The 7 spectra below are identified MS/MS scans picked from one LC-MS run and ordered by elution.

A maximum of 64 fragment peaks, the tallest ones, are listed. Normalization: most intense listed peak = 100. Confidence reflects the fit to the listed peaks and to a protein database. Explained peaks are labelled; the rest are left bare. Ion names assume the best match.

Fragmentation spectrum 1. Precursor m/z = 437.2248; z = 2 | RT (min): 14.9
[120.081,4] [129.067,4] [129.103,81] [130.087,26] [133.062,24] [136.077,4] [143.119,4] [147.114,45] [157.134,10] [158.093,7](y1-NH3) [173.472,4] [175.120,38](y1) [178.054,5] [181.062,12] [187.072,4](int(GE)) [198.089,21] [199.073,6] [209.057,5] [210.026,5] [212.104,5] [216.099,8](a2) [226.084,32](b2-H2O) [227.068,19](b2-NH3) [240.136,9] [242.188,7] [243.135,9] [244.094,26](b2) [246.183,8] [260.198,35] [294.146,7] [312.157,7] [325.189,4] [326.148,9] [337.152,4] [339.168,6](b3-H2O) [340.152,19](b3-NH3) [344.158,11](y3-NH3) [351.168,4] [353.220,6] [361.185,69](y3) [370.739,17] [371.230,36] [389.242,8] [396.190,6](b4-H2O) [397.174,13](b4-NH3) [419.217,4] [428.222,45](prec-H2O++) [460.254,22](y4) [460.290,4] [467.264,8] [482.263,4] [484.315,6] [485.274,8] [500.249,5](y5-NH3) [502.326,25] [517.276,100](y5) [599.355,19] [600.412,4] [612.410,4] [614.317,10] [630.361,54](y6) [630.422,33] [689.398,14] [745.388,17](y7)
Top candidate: QDLGVGER
Reliability: 99%
Lower-ranked matches: nothing close

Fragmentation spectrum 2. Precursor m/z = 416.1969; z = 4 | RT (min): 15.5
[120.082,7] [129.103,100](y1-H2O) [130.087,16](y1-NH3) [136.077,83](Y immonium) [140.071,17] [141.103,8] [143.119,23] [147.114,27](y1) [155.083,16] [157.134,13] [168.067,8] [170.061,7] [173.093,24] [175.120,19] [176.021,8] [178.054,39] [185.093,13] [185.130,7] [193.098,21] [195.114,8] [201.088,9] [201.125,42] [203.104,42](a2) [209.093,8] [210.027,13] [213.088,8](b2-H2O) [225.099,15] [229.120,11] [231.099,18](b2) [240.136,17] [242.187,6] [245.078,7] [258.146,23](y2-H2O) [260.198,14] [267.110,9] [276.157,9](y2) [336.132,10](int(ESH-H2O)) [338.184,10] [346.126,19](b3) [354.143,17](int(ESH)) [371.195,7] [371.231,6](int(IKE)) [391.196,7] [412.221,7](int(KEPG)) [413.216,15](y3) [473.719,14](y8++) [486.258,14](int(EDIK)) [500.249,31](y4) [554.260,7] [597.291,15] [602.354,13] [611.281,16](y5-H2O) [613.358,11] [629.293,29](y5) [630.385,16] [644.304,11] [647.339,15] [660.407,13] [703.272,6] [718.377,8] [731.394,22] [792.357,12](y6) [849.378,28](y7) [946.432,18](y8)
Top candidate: TEDIKEPGYESHEK
Reliability: 99%
Lower-ranked matches: nothing close

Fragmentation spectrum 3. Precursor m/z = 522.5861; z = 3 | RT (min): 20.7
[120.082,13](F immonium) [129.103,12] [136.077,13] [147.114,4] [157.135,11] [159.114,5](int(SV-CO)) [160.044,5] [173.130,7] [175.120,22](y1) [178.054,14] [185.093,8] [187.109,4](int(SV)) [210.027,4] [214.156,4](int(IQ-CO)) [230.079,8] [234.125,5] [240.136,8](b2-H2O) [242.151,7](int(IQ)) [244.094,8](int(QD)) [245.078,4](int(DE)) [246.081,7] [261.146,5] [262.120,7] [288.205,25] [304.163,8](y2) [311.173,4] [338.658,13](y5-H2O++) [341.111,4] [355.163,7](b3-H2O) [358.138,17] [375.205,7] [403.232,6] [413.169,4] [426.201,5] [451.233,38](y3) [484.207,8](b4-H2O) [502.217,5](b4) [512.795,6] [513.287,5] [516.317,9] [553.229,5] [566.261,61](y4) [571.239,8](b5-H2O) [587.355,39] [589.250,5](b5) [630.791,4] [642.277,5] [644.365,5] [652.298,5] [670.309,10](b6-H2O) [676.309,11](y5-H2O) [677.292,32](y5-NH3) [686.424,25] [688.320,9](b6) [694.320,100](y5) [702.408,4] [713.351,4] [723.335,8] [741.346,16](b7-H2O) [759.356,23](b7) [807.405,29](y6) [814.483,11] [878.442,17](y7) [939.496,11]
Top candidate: EKDESVAIQDFER
Reliability: 99%
Lower-ranked matches: nothing close

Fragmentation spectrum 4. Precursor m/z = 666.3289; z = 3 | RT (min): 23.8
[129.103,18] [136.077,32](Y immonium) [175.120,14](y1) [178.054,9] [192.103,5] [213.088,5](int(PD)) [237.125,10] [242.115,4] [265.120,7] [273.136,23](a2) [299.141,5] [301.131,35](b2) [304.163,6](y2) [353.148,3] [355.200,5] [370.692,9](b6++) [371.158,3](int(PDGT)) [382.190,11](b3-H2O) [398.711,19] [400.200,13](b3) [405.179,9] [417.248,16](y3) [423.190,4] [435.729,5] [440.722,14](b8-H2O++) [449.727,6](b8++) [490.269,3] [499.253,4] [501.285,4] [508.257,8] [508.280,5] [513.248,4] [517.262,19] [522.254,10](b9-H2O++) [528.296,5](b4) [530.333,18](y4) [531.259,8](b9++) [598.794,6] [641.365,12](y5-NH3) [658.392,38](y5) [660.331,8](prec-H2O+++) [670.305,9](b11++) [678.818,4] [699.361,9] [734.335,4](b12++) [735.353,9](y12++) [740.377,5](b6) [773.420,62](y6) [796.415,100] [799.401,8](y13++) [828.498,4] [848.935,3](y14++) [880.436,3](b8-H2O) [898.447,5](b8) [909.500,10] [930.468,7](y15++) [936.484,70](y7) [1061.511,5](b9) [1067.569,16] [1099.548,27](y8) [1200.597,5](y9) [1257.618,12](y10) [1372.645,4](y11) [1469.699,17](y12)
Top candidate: HYVKPDGTYYDQLLER
Reliability: 99%
Lower-ranked matches: nothing close
Probably co-isolated: YTGTLPPSGWPR, charge 2, m/z 666.34; its peaks: b2 265.120, b4 423.190, y6 699.361, y7 796.415, y8 909.500, y10 1067.569

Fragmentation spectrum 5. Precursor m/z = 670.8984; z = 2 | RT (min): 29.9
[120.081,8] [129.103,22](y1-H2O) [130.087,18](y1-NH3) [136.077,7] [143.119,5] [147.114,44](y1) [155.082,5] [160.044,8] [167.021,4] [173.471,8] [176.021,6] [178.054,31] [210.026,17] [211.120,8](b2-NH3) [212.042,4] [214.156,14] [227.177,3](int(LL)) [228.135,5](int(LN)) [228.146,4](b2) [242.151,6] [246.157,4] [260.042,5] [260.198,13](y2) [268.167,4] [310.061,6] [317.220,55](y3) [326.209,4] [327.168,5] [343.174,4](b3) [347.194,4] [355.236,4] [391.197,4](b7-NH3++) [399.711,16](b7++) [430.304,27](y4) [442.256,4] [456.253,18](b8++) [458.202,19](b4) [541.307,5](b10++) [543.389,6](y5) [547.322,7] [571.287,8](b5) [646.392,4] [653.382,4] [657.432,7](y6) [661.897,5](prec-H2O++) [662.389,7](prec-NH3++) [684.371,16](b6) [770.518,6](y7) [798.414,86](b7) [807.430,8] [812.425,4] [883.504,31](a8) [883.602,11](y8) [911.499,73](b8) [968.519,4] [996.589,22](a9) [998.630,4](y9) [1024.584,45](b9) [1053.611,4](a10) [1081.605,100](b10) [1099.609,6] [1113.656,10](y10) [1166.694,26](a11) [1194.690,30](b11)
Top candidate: ARDDLLNIIGIK
Reliability: 99%
Lower-ranked matches: nothing close

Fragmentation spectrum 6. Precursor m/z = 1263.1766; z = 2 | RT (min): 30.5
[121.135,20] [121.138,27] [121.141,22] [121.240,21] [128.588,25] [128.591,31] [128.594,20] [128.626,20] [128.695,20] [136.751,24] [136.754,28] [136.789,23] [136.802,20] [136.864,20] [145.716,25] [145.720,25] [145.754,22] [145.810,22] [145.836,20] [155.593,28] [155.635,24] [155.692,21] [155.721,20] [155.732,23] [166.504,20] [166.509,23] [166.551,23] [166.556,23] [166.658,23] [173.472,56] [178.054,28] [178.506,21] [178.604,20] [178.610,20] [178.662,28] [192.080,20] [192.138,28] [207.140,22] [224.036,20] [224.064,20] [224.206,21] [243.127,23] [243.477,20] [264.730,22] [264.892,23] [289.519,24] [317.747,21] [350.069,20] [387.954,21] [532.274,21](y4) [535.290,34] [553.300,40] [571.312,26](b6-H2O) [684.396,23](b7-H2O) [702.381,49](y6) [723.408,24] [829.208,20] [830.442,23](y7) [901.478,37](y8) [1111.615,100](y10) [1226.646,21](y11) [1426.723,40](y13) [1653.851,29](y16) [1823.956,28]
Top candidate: ALTTTTIGLGGIAEDPLAQGIQQEK
Reliability: 90%
Lower-ranked matches: nothing close

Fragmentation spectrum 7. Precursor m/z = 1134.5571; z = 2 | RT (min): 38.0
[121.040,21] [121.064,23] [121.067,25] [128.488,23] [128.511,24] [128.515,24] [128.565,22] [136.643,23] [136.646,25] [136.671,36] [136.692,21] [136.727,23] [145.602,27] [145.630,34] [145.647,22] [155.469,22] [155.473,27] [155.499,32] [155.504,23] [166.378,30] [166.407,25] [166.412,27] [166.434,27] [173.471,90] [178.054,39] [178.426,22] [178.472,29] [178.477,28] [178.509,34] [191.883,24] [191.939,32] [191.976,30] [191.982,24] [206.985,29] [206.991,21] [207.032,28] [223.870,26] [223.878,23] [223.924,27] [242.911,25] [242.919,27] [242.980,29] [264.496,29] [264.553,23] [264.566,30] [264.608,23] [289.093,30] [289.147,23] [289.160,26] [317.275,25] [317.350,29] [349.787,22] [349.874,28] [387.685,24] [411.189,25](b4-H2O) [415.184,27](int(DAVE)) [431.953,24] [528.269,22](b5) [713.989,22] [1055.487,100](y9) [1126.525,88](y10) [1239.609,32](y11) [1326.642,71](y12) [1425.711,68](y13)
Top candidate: EIDAVESVVSLAGYEIMTEGR
Reliability: 90%
Lower-ranked matches: nothing close

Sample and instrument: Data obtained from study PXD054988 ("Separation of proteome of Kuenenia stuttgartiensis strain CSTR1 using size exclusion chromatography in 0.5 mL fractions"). The sample was sourced from Candidatus Kuenenia stuttgartensis. Conditions of this sample: run type: fraction series; strain: CSTR1; material: cell extract; extract: size exclusion fraction F3 (0.5 mL); fraction: F3. Enzymatic digestion was performed using trypsin. Fragmentation by HCD; spectra measured on Orbitrap Fusion.